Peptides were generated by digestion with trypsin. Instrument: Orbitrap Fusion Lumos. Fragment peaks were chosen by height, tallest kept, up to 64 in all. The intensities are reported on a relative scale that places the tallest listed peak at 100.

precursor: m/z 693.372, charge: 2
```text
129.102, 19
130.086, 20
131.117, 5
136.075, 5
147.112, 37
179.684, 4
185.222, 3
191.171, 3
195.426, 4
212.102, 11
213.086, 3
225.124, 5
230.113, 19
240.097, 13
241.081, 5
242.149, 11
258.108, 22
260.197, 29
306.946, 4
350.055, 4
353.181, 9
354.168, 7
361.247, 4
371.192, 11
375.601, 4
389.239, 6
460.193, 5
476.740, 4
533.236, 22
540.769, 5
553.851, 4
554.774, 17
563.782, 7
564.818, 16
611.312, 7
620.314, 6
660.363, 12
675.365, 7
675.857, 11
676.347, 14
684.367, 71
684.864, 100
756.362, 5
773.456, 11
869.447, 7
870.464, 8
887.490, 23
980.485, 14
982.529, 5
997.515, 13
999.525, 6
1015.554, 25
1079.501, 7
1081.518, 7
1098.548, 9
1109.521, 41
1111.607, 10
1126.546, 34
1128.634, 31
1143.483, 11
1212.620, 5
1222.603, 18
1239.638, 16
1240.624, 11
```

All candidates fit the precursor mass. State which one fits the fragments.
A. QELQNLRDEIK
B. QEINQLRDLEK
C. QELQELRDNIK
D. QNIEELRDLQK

A; QELQNLRDEIK.

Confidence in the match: very high, 99%
Labelled peaks: 147.112 y1 | 260.197 y2 | 389.239 y3 | 660.363 y5 | 773.456 y6 | 887.490 y7 | 1015.554 y8 | 1128.634 y9 | 564.818 y9++ | 258.108 b2 | 371.192 b3 | 997.515 b8 | 1126.546 b9 | 563.782 b9++ | 1239.638 b10 | 620.314 b10++ | 129.102 y1-H2O | 130.086 y1-NH3 | 870.464 y7-NH3 | 1111.607 y9-NH3 | 240.097 b2-H2O | 241.081 b2-NH3 | 353.181 b3-H2O | 354.168 b3-NH3 | 980.485 b8-NH3 | 1109.521 b9-NH3 | 554.774 b9-H2O++ | 1222.603 b10-NH3 | 611.312 b10-H2O++ | 230.113 a2 | 1098.548 a9 | 684.367 prec-H2O++ | 684.864 prec-NH3++ | 242.149 internal LQ